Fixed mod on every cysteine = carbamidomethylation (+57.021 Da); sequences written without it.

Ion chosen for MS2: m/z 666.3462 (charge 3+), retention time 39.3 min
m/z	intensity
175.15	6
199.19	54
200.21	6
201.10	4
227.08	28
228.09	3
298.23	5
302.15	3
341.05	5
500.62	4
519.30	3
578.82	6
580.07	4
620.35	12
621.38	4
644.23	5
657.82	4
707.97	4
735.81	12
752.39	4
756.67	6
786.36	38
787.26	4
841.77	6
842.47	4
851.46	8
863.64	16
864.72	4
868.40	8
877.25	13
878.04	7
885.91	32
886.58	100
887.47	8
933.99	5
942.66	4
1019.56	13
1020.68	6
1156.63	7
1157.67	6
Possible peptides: {"IIAETGAGQHGVATATLCAR": 0.99}
Modifications: only the fixed ones
Formula: C83H141N27O28S
Monoisotopic mass: 1996.0160 Da
Precursor error: +0.4 ppm
Backbone bonds with an ion: 11 of 19
Source protein: Tryptophan synthase beta chain (trpB, B7L1H4)
Species: Methylorubrum extorquens
Fragment matches:
m/z 175.15: y1
m/z 519.30: y4
m/z 620.35: y5
m/z 863.64: y8
m/z 1019.56: y10
m/z 1156.63: y11
m/z 578.82: y11 2+
m/z 735.81: y15 2+
m/z 786.36: y16 2+
m/z 885.91: y18 2+
m/z 942.66: y19 2+
m/z 227.08: b2
m/z 298.23: b3
m/z 199.19: a2
m/z 621.38: y5 M+1
m/z 864.72: y8 M+1
m/z 1020.68: y10 M+1
m/z 1157.67: y11 M+1

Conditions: Material from Methylorubrum extorquens PA1 was analysed. Sample details: strain: PA1; material: bacterial cells. Cleaved with trypsin. The instrument in this experiment was Orbitrap Fusion; ions were fragmented by HCD. Low-resolution MS/MS; allow 0.5 m/z on fragment masses.